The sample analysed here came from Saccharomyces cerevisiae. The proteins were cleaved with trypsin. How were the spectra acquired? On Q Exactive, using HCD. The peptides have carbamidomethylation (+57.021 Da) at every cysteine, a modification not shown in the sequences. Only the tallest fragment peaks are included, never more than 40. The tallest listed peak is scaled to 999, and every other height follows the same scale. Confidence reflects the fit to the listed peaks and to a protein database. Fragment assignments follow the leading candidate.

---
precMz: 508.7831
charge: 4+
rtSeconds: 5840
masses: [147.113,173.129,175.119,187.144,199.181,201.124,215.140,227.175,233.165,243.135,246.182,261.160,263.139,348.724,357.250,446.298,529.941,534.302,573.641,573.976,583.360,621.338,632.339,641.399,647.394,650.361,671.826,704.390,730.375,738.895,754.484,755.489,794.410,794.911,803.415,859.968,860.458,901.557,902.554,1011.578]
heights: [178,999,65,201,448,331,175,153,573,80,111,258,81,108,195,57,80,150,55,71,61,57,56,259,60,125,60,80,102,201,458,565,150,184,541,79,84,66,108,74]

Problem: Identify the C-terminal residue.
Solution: Lysine (K)

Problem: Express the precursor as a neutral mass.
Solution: Using (m/z − 1.00728) × 4, the mass is 2031.103 Da.

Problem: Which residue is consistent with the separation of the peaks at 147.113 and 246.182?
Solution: With a residue mass of 99.068, valine (V) matches the gap of 99.069.

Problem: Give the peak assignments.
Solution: y1 at 147.11, a2 at 173.13, int(LL-CO) at 199.18, b2 at 201.12, y4-NH3^2+ at 215.14, int(LL) at 227.18, int(IE) at 243.14, y2 at 246.18, y6^2+ at 348.72, y4 at 446.30, y15^3+ at 573.64, y15^3+ M+1 at 573.98, y5 at 583.36, y11^2+ at 632.34, y13-NH3^2+ at 730.38, y13^2+ at 738.90, y14-H2O^2+ at 794.41, y14-H2O^2+ M+1 at 794.91, y14^2+ at 803.42, y9 at 1011.58

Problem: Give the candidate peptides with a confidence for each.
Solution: SLLIENVDHSIDLHSIVK [99%]

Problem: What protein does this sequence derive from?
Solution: RNA-binding protein NAB6 (NAB6, Q03735), residues 215 to 232.

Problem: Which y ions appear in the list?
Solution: y1, y2, y4, y5, y6, y9, y11, y13, y14 and y15.